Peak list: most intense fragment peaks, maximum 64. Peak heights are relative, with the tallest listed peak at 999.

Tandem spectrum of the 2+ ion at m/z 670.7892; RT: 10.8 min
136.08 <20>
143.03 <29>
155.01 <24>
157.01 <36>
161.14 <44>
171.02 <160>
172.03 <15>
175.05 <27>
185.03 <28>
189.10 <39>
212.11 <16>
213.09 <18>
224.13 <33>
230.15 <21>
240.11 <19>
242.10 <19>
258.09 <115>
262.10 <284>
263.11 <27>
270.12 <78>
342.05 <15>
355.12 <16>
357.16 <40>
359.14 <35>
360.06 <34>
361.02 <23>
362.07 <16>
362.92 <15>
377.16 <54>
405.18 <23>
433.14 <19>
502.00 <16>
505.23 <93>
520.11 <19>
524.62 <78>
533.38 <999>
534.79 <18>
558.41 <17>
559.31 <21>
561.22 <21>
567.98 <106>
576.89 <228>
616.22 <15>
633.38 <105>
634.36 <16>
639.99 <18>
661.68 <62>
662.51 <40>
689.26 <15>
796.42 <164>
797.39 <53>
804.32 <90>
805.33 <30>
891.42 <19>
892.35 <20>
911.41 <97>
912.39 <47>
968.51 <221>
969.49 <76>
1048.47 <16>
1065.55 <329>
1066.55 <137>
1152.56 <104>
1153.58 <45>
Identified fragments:
175.05 y1
262.10 y2
377.16 y3
505.23 y4
633.38 y5
796.42 y6
911.41 y7
968.51 y8
1065.55 y9
533.38 y9^2
1152.56 y10
576.89 y10^2
189.10 b2
359.14 y3-H2O
567.98 y10-H2O^2
171.02 b2-H2O
258.09 b3-H2O
161.14 a2
136.08 Y immonium
634.36 y5 isotope
797.39 y6 isotope
912.39 y7 isotope
969.49 y8 isotope
1066.55 y9 isotope
1153.58 y10 isotope
Candidate peptides: {"STSPGDYQQDSR": "almost certain, 99%"}
Mods: none; Calculated monoisotopic mass: 1339.5640 Da; Error: -0.1 ppm; Bonds covered: 10 of 11; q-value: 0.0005; Protein: cellulase (Ccel_0755, B8I7X6); Residues: 44-55; Species: Ruminiclostridium cellulolyticum; Termini: one end was not made by the enzyme; Stretches of unproven order: S1-T2

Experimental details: Recorded for this sample: organism: Ruminiclostridium cellulolyticum + Desulfovibrio vulgaris + Methanospirillum hungatei + Methanosaeta concilii; strain: H10 + Hildenborough + JF-1 + GP6; material: cells (quad-culture cell pellet); medium: modified VM medium with 10 g/L cellulose. Cleaved with trypsin. Data were collected with HCD fragmentation on LTQ Orbitrap Elite. Fragments were measured at unit resolution, so match them within 0.5 m/z.